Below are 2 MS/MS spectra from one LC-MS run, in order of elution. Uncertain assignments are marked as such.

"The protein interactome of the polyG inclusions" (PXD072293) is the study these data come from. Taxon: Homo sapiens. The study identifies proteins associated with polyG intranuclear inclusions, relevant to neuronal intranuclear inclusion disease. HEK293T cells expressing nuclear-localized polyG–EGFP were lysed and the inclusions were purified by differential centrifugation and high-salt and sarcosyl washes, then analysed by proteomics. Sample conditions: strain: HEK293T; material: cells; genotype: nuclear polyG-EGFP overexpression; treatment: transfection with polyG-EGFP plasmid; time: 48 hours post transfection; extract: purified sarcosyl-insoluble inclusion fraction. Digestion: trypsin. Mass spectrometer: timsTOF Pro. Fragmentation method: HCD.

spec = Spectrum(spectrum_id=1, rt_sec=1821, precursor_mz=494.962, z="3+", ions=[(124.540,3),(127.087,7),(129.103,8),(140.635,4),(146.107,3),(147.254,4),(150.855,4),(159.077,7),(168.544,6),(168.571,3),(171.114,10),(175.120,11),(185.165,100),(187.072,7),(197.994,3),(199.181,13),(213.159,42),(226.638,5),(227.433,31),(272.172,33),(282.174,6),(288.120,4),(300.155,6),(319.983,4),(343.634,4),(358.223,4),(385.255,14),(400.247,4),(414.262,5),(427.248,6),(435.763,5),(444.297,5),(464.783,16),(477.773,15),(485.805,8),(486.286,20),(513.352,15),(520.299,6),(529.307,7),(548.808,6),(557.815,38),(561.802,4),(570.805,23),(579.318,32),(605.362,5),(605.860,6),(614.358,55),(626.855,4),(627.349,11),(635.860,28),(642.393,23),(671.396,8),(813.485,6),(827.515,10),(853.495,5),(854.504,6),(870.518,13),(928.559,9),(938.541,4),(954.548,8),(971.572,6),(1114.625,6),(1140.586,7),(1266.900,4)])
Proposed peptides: {"VLLGETGK[Carbamyl]EKLPR": "85%", "none of these": "15%"}
Formula: C65H115N19O20
Cleavages seen: 10 of 12
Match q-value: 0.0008
Organism: Homo sapiens
Marked peaks:
ion	m/z
internal TG	159.077
internal LG	171.114
y_1	175.120
a_2	185.165
internal GE	187.072
b_2	213.159
y_2	272.172
internal GET	288.120
internal LGE	300.155
y_3	385.255
y_7-NH3++	427.248
y_7++	435.763
y_8-NH3++	477.773
y_8++	486.286
y_4	513.352
y_10-NH3++	570.805
y_10++	579.318
y_11-H2O++	626.855
y_11-NH3++	627.349
y_11++	635.860
y_5	642.393
y_6	813.485
y_7-NH3	853.495
y_7	870.518
y_8-NH3	954.548
y_8	971.572
y_10-NH3	1140.586

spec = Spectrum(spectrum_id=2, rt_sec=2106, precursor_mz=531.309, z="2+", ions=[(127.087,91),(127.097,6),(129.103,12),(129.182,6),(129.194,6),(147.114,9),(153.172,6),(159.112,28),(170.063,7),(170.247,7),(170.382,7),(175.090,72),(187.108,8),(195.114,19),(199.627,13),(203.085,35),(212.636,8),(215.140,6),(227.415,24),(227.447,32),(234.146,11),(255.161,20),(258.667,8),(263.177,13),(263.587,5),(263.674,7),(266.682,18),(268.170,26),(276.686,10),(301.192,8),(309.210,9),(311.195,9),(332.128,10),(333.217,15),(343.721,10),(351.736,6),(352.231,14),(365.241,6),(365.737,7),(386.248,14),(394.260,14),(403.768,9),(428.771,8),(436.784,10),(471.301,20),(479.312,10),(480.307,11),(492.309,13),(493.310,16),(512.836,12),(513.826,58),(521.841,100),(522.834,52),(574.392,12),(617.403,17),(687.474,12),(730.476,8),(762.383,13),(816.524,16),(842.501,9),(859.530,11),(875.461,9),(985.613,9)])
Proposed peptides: {"AMELLK[Carbamyl]VSK": "75%", "none of these": "25%"}
Marked peaks:
ion	m/z
y_1-H2O	129.103
y_1	147.114
a_2	175.090
b_2	203.085
y_2	234.146
y_5++	309.210
b_3	332.128
y_3	333.217
y_5	617.403
y_6	730.476
y_7-NH3	842.501
y_7	859.530